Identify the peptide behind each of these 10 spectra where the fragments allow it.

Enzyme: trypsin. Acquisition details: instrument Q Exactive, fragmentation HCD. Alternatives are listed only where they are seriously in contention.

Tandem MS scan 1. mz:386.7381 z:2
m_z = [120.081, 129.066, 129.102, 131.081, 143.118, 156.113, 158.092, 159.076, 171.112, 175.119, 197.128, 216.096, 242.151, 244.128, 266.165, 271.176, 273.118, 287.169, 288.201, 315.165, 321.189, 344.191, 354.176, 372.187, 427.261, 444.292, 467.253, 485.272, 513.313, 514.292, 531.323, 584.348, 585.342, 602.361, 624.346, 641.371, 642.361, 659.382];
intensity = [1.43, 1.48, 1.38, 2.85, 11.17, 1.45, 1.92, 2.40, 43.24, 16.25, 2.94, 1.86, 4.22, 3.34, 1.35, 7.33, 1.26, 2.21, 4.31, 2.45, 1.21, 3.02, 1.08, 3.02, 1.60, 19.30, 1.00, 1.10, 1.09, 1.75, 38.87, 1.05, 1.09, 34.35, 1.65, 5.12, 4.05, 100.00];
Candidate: LGASGVIR 99%
What each peak is:
int GA	129.066
int AS-CO	131.081
a2	143.118
y1-NH3	158.092
int AS	159.076
b2	171.112
y1	175.119
int GAS	216.096
b3	242.151
int SGV	244.128
y5²⁺	266.165
y2-NH3	271.176
int GASG	273.118
y2	288.201
int ASGV	315.165
y7-H2O²⁺	321.189
y4-NH3	427.261
y4	444.292
b6	485.272
y5-H2O	513.313
y5-NH3	514.292
y5	531.323
y6-H2O	584.348
y6	602.361
y7-H2O	641.371
y7-NH3	642.361
y7	659.382

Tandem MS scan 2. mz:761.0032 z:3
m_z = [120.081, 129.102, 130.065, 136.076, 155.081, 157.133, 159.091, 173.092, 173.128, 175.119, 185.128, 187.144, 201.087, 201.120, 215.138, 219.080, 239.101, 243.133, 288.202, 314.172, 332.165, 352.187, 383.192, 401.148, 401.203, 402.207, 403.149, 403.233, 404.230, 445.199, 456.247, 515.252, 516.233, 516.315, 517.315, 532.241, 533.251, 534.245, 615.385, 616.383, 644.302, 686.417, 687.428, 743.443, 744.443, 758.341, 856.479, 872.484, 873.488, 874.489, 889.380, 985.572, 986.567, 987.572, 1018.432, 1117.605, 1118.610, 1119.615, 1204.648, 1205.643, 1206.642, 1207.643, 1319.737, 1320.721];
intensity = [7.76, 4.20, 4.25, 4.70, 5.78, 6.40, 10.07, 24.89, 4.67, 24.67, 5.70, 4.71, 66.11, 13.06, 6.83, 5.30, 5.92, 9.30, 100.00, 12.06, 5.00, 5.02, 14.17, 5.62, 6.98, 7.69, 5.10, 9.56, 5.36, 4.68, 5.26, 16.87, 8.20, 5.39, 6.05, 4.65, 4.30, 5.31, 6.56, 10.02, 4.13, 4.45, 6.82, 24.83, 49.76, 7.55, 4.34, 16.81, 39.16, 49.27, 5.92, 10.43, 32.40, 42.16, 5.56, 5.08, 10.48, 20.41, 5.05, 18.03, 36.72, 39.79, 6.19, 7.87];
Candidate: ALESM(+15.99)WETWLEMNEPENR 70%; or ALESMWETWLEM(+15.99)NEPENR 15%
What each peak is, assuming the first:
a2	157.133
W immonium	159.091
y1	175.119
b2	185.128
b3	314.172
b4-H2O	383.192
b4	401.203
y7²⁺	445.199
y4	515.252
y5	644.302
y6	758.341
y7	889.380
y8	1018.432

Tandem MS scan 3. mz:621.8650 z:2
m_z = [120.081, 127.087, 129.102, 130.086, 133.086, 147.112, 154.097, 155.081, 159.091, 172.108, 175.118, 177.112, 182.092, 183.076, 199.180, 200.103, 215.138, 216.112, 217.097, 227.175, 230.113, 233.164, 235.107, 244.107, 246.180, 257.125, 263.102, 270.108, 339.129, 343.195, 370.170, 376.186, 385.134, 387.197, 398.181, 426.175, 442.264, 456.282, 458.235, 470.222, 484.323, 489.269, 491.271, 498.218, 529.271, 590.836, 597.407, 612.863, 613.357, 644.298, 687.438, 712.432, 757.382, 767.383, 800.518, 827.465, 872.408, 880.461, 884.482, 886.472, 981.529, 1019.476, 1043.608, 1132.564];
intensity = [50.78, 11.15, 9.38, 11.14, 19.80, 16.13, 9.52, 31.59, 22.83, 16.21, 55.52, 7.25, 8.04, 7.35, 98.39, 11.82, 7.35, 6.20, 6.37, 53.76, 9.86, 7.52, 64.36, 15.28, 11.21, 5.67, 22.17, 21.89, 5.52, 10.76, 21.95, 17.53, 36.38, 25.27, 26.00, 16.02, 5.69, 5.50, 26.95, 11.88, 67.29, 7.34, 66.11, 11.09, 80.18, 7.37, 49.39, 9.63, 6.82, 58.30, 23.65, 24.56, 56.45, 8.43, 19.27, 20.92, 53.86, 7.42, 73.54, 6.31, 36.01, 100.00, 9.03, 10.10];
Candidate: QAGWLTQLVVK 90%
What each peak is:
y1-H2O	129.102
y1-NH3	130.086
y1	147.112
W immonium	159.091
a2	172.108
b2-H2O	182.092
b2-NH3	183.076
b2	200.103
y2	246.180
b3	257.125
b4-NH3	426.175
precursor-H2O²⁺	612.863
precursor-NH3²⁺	613.357
y6	687.438
b7-H2O	767.383
y7	800.518
b8-H2O	880.461
y9	1043.608

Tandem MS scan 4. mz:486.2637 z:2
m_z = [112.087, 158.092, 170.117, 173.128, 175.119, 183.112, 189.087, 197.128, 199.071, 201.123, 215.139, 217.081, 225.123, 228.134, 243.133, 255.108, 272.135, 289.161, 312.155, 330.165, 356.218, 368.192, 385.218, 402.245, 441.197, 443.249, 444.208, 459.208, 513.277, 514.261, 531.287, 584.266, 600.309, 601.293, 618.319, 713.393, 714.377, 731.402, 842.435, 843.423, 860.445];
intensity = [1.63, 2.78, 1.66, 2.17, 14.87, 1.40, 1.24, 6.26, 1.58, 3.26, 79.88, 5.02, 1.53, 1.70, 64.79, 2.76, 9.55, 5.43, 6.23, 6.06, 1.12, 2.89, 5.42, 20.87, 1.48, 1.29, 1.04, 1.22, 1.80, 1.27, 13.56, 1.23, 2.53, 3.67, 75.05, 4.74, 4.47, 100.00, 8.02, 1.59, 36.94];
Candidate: (-17.03)-QAEATVITR 45%; or something unlisted 55%
What each peak is:
R-NH3 immonium	112.087
y1-NH3	158.092
y1	175.119

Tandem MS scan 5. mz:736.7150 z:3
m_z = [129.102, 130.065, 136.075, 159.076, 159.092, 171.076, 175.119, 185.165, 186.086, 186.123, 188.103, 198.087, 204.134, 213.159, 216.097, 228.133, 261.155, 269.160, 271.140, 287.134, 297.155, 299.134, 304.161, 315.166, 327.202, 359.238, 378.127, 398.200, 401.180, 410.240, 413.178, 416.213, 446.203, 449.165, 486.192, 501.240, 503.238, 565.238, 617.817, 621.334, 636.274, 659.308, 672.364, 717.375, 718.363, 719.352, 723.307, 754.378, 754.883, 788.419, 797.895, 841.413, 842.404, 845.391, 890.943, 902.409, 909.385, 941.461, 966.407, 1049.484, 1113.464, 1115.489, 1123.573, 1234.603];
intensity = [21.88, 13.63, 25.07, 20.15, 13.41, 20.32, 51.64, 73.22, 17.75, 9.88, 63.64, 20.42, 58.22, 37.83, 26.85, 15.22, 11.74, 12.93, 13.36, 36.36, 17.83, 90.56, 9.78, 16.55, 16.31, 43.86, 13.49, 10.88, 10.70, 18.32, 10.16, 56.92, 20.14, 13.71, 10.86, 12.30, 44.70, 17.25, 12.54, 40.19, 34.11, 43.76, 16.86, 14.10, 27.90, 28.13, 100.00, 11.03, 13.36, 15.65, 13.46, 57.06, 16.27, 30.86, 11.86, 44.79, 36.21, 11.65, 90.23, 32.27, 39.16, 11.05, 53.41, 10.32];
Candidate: VLNTVSSAGQQPTHATLSPDGK 99%
What each peak is:
y1-H2O	129.102
a2	185.165
y2-H2O	186.123
int SAG-H2O	198.087
y2	204.134
b2	213.159
int SAG	216.097
int NTV-H2O	297.155
int NTV	315.166
b3	327.202
y4-H2O	398.200
b4-H2O	410.240
y4	416.213
y5	503.238
int PTHATL	621.334
y7	717.375
y15²⁺	754.378
y15²⁺ 13C	754.883
y8	788.419
y16²⁺	797.895
y17²⁺	841.413
y18²⁺	890.943
y19²⁺	941.461
y11	1123.573
y12-NH3	1234.603

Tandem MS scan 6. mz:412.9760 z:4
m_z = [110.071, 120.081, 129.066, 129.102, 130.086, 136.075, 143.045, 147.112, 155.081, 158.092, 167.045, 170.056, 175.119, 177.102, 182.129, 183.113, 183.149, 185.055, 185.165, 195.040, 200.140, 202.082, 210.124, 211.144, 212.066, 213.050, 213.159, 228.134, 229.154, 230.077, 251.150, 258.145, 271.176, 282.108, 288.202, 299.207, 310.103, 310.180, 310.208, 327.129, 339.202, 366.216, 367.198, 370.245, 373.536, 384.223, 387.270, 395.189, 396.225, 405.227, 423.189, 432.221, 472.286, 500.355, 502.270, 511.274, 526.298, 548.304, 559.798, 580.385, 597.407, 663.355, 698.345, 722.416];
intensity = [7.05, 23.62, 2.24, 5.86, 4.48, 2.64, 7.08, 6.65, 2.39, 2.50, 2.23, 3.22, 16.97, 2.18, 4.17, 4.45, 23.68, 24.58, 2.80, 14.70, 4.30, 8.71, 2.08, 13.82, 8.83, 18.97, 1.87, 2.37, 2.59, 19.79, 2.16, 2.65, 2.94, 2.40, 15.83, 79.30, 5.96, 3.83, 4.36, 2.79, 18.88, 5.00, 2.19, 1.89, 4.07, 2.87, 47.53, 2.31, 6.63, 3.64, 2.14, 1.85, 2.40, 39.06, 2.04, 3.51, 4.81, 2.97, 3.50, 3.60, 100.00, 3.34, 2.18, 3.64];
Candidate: QVVGFPGSTLHHLEK 99%
What each peak is:
H immonium	110.071
F immonium	120.081
y1-H2O	129.102
y1-NH3	130.086
y1	147.112
a2	200.140
b2-H2O	210.124
b2	228.134
y2-H2O	258.145
a3	299.207
b4-H2O	366.216
b4-NH3	367.198
y10³⁺	373.536
b4	384.223
y9-H2O²⁺	502.270
y9²⁺	511.274
y4	526.298
y10²⁺	559.798
y5	663.355

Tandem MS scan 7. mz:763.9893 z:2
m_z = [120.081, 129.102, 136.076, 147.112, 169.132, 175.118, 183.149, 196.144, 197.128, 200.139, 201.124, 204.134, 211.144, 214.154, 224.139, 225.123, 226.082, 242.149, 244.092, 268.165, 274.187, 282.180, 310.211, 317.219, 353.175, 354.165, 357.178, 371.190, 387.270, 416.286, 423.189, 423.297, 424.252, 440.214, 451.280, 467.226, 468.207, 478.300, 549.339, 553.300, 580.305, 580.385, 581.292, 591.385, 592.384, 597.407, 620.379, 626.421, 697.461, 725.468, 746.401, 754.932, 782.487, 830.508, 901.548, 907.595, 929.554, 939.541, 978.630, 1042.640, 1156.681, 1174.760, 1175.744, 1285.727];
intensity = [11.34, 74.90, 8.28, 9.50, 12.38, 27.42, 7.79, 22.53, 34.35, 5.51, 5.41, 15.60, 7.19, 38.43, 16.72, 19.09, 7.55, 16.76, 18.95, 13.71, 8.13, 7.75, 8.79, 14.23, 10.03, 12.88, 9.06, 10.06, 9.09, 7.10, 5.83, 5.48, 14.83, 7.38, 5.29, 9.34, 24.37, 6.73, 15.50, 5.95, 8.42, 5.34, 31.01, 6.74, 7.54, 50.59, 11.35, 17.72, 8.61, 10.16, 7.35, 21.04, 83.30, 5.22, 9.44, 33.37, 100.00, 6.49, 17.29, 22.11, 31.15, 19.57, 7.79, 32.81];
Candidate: (-17.03)-QLKPVAPIAPIVLGK 99%
What each peak is:
y1-H2O	129.102
y1	147.112
a2	197.128
y2	204.134
b2	225.123
int PVA	268.165
int API	282.180
int PIV	310.211
y3	317.219
y4	416.286
int PIVL	423.297
b9²⁺	451.280
int PVAPI	478.300
b5	549.339
int PIAPIV	591.385
a6	592.384
b6	620.379
y6	626.421
y7	697.461
b8	830.508
b9	901.548
y9	907.595
y10	978.630
y12	1174.760

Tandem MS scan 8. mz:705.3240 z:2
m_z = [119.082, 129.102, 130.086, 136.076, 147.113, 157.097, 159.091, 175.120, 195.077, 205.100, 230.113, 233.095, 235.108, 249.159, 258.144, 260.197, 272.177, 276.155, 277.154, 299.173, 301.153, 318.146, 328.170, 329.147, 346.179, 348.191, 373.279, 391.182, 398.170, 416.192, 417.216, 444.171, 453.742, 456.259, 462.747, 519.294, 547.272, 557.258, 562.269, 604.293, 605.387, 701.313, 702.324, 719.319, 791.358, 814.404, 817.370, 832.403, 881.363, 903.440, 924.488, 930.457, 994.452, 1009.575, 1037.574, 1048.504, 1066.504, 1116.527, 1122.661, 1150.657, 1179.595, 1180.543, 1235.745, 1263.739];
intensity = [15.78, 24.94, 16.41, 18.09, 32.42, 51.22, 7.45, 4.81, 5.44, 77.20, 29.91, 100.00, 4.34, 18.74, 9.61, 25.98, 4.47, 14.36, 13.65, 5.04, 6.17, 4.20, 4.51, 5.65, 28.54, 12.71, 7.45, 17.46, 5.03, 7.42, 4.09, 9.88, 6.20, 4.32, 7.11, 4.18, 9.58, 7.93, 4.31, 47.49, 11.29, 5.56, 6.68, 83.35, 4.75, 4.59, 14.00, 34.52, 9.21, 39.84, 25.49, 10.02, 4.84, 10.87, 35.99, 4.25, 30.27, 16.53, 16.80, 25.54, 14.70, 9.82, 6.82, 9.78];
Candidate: TQWLDEVESM(+15.99)R 90%
What each peak is:
W immonium	159.091
y1	175.120
b2	230.113
y3-H2O	391.182
b3	416.192
y7-CH4SO	817.370
y7	881.363
y8-CH4SO	930.457
y8	994.452
y9-CH4SO	1116.527
y9	1180.543

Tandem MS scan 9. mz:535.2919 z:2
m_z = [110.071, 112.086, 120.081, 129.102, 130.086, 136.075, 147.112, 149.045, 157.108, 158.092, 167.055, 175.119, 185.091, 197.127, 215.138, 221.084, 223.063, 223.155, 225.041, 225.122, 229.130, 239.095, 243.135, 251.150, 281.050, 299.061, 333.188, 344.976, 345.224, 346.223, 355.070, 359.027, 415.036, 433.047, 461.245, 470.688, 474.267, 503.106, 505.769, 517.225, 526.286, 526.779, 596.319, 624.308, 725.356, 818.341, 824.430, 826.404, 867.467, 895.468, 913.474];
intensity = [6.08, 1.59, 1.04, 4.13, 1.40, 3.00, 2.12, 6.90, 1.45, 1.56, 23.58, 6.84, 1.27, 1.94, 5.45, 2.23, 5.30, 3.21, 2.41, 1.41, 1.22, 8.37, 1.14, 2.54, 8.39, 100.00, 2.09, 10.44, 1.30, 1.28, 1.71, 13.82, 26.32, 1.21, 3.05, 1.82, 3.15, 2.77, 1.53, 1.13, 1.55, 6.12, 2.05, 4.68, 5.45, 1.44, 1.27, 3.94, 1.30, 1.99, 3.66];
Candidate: RPNLDEVAR 90%
What each peak is:
R-NH3 immonium	112.086
y1-H2O	157.108
y1-NH3	158.092
y1	175.119
y2-NH3	229.130
y3	345.224
y4	474.267
precursor-H2O²⁺	526.286
precursor-NH3²⁺	526.779
b5	596.319
b6	725.356
b7	824.430
a8	867.467
b8	895.468
y8	913.474

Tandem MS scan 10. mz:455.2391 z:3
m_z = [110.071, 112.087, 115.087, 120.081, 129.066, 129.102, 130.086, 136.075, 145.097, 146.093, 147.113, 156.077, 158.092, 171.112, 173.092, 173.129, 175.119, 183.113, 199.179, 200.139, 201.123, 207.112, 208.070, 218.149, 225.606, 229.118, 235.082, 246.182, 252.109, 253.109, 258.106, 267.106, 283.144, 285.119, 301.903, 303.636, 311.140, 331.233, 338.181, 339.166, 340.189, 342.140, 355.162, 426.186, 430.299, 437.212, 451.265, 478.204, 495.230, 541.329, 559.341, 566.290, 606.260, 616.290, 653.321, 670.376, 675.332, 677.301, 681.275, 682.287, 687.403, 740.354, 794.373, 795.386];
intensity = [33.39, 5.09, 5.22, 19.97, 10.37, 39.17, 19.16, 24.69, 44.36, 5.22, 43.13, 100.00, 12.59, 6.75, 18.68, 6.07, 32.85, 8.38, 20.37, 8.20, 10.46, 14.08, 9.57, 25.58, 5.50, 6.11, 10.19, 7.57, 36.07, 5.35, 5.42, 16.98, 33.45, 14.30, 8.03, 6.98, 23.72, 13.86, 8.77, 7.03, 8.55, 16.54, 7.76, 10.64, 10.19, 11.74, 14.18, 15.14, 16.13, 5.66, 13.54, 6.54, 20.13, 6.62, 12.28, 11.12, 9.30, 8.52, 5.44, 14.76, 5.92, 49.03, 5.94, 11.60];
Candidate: NHPEQAQEVLAK 99%
What each peak is:
H immonium	110.071
y1-H2O	129.102
y1-NH3	130.086
y1	147.113
y2-H2O	200.139
y2-NH3	201.123
y2	218.149
b2-NH3	235.082
b2	252.109
b5²⁺	303.636
y3	331.233
int PEQ	355.162
y4	430.299
b4	478.204
y5-H2O	541.329
y5	559.341
b5	606.260
y6-NH3	670.376
b6	677.301
y6	687.403